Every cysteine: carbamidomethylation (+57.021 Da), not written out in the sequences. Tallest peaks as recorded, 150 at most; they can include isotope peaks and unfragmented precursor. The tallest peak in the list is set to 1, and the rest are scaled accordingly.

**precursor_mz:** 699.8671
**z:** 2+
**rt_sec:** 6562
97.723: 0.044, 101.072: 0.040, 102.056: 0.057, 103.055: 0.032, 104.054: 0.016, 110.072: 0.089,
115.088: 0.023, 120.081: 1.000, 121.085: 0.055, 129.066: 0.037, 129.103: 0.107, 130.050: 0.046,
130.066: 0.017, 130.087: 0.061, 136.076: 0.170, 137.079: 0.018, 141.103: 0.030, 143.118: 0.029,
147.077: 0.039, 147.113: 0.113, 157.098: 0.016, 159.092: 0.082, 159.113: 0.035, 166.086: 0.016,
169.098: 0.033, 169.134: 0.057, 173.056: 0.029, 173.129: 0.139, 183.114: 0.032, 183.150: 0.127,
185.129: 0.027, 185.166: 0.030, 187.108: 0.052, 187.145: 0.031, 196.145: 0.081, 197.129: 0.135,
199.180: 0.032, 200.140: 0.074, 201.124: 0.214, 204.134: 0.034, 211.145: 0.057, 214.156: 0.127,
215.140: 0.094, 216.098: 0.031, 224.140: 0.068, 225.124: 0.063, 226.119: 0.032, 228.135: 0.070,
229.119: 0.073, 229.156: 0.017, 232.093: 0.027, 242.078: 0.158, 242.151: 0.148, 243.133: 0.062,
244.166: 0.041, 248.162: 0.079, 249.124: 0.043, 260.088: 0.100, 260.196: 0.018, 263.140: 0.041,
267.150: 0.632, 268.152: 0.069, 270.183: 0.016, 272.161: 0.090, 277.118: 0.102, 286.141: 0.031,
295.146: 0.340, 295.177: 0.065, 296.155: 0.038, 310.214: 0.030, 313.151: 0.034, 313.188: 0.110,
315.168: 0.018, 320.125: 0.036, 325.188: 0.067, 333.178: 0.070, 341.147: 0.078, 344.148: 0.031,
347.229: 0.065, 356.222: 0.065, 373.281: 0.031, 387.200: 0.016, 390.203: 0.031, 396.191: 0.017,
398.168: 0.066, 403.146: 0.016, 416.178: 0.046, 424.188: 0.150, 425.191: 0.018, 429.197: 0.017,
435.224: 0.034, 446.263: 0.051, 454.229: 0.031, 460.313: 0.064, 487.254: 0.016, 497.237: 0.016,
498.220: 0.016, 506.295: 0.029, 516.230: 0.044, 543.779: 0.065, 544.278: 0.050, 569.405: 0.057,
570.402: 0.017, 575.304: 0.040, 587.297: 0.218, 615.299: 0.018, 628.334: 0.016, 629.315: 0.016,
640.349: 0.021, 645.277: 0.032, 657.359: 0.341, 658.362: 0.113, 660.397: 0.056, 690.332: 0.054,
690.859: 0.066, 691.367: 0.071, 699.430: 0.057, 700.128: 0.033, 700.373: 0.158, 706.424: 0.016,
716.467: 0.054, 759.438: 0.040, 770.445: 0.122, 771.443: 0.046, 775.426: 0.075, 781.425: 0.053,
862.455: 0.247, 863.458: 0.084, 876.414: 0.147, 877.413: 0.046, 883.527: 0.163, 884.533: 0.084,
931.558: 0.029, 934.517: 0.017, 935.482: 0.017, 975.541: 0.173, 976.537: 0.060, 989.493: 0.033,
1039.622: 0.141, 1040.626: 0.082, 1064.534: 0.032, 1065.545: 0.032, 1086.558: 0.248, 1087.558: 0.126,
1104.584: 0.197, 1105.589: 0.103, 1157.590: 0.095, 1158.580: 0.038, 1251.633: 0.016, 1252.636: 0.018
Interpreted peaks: 147.11 -> y(1), 248.16 -> y(2), 347.23 -> y(3), 460.31 -> y(4), 660.40 -> y(6), 775.43 -> y(7), 862.46 -> y(8), 975.54 -> y(9), 1104.58 -> y(10), 295.15 -> b(2), 424.19 -> b(3), 129.10 -> y(1)-H2O, 130.09 -> y(1)-NH3, 267.15 -> a(2), 396.19 -> a(3), 690.86 -> precursor-H2O++, 390.20 -> internal-FEL, 403.15 -> internal-SDAE, 429.20 -> internal-DAEL, 102.06 -> imm E, 120.08 -> imm F, 121.09 -> imm F isotope, 268.15 -> a(2) isotope, 425.19 -> b(3) isotope, 863.46 -> y(8) isotope, 976.54 -> y(9) isotope, 1105.59 -> y(10) isotope
Top hit: FFELSDAELVTK
Confidence: 0.99
Modifications: none
Elemental formula: C65H99N13O21
Calculated monoisotopic mass: 1397.7078 Da
Precursor error: +8.4 ppm
Backbone bonds with an ion: 9 of 11
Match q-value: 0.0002
From protein: N-acetylgalactosamine kinase (NEMVEDRAFT_v1g197607, A7RIH5)
Protein positions: 296-307
Species: Nematostella vectensis
Neutral mass: 1397.720 Da
Stretches of unproven order: A7-E8
Probably mixed in: DGSVGVLLPNLEGK (2+, m/z 699.39): 173.06 -> b(2), 204.13 -> y(2), 260.09 -> b(3), 333.18 -> y(3), 416.18 -> b(5), 446.26 -> y(4), 628.33 -> b(7), 657.36 -> y(6), 770.45 -> y(7), 883.53 -> y(8), 1039.62 -> y(10)

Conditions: The analysed material came from Nematostella vectensis. Sample conditions: material: whole polyps (3 females pooled); strain: North Carolina population; treatment: control (20 °C, normal conditions). Proteins were digested with trypsin. How were the spectra acquired? On Q Exactive, using HCD.